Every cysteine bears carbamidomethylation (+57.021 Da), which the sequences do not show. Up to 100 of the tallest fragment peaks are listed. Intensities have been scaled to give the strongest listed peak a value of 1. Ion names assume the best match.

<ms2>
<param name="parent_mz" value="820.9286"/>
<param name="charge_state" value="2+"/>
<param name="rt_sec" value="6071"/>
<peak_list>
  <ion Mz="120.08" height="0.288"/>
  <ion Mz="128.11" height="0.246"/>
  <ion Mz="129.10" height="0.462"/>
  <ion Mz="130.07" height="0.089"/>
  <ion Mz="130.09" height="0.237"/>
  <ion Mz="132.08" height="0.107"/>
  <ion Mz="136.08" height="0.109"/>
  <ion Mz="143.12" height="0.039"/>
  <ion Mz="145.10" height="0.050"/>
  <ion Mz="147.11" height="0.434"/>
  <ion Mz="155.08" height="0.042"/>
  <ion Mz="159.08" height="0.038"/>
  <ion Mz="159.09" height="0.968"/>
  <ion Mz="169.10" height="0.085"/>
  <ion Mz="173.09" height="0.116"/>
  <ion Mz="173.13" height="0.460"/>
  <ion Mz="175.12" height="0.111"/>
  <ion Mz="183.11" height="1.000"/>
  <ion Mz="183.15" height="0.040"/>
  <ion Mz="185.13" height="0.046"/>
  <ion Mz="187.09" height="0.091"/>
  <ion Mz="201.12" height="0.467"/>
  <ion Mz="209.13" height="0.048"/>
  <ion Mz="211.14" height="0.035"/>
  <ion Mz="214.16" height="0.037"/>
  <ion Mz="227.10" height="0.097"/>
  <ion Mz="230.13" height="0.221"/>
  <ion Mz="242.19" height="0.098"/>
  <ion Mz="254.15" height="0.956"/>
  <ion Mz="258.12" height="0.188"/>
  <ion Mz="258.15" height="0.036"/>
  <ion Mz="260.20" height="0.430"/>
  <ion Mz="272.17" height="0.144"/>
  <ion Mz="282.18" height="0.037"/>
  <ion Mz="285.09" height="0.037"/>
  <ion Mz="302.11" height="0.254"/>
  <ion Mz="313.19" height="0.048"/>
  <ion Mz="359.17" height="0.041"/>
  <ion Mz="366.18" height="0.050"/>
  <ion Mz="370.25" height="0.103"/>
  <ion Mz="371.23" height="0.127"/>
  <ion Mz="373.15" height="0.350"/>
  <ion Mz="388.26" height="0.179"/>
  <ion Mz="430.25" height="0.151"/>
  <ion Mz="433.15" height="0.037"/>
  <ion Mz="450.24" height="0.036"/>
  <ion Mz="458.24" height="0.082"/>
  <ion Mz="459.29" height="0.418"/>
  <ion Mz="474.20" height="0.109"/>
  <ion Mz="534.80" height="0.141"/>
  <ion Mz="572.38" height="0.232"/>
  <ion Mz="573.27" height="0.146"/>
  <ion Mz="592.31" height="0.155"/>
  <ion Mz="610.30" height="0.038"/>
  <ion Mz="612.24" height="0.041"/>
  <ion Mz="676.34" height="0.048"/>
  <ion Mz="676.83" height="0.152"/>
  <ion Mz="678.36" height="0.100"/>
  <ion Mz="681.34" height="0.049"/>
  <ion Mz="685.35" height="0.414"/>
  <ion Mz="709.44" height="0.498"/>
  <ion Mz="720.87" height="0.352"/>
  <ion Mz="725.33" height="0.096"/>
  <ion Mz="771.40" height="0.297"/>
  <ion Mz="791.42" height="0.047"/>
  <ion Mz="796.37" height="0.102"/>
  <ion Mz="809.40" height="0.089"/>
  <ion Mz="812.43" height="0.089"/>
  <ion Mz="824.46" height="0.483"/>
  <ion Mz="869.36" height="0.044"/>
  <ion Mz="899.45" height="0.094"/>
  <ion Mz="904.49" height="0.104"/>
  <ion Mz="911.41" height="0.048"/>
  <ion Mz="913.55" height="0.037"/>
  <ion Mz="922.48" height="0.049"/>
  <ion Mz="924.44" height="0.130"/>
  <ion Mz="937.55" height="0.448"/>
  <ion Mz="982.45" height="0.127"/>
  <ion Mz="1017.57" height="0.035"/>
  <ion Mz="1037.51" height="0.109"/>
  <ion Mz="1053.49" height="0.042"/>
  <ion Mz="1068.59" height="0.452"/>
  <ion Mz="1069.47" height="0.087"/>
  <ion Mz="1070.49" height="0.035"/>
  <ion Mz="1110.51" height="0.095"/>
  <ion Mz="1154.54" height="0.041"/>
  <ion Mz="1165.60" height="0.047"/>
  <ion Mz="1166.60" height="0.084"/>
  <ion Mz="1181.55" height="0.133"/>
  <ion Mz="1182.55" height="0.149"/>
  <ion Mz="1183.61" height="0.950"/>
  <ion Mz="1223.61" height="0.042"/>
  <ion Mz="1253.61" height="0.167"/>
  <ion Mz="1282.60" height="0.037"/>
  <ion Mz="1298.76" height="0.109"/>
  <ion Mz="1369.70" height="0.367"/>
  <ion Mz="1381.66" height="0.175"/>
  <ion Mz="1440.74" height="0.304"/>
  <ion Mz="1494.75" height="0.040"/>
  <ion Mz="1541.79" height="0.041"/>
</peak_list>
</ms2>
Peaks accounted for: [(129.10, "y1-18"), (130.09, "y1-17"), (145.10, "int TA-28"), (147.11, "y1"), (155.08, "int TA-18"), (159.09, "imm(W)"), (173.09, "int TA"), (173.13, "a2"), (183.11, "b2-18"), (185.13, "int LA"), (201.12, "b2"), (230.13, "int AW-28"), (242.19, "y2-18"), (254.15, "b3-18"), (258.12, "int AW"), (260.20, "y2"), (272.17, "b3"), (302.11, "int WD"), (313.19, "int LAQ"), (359.17, "int TAW"), (366.18, "int LDH"), (370.25, "y3-18"), (371.23, "y3-17"), (373.15, "int AWD"), (388.26, "y3"), (430.25, "a4"), (458.24, "b4"), (459.29, "y4"), (474.20, "int TAWD"), (534.80, "y9^2"), (572.38, "y5"), (573.27, "b5"), (592.31, "y10^2"), (676.34, "y11-18^2"), (676.83, "y11-17^2"), (685.35, "y11^2"), (709.44, "y6"), (720.87, "y12^2"), (771.40, "y13^2"), (824.46, "y7"), (937.55, "y8"), (1068.59, "y9"), (1069.47, "b9"), (1165.60, "y10-18"), (1166.60, "y10-17"), (1182.55, "b10"), (1183.61, "y10"), (1253.61, "b11"), (1369.70, "y11"), (1381.66, "b12"), (1440.74, "y12"), (1494.75, "b13"), (1541.79, "y13")]
Suggested sequence: VTAWDMLDHLAQLK
Confidence: very high, 99%
Other possibilities: none in contention
Elemental formula: C74H117N19O21S
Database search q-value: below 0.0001
Observed mass: 1639.843 Da
Residues the ladder does not order: none

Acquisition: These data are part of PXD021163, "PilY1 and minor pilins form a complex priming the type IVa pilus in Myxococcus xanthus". The biological source of the sample is Myxococcus xanthus DK 1622. Protein cleavage by trypsin. Note that the instrument was Q Exactive.